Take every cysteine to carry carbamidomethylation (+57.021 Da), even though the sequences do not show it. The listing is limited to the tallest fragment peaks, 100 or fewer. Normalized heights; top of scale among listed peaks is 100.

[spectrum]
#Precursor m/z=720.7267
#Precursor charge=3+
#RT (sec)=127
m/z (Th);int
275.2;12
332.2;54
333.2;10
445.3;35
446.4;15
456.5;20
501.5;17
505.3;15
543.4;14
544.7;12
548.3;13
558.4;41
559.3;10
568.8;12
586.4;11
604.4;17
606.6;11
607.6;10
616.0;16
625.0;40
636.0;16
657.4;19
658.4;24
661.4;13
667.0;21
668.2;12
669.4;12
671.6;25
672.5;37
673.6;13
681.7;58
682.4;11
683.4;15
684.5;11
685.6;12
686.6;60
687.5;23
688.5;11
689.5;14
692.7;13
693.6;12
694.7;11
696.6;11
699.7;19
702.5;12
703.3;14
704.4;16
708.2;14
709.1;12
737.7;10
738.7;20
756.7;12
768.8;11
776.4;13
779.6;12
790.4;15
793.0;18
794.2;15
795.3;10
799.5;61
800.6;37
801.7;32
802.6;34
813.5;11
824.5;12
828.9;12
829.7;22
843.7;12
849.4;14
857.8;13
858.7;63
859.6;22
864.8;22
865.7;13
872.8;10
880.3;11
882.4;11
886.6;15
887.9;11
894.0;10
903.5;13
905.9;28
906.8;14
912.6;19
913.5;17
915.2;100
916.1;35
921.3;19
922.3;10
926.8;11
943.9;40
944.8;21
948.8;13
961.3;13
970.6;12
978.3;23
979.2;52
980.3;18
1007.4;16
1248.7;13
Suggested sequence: TYDIYHGALAE(me)LIQLLGAGK - fairly high
Elemental formula: C100H158N24O29; Calculated monoisotopic mass: 2159.1627 Da; Explained intensity: 38%; Cleavages seen: 9 of 19; Neutral mass: 2159.158 Da; Stretches of unproven order: T1-Y2, D3-E11, G19-K20
Peak identities:
mz,ion
275.2,y3
332.2,y4
445.3,y5
558.4,y6
559.3,y6 iso1
625.0,b11^2
672.5,b12-H2O^2
681.7,b12^2
686.6,y7
687.5,y7 iso1
799.5,y8
800.6,y8 iso1
858.7,b15^2
912.6,y9
915.2,b16^2
943.9,b17^2
948.8,y18^2
979.2,b18^2
1248.7,b11

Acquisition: Proteins were subjected to digestion with trypsin. The experiment used LTQ Orbitrap Velos as its mass spectrometer. Fragment m/z values are accurate only to about 0.5.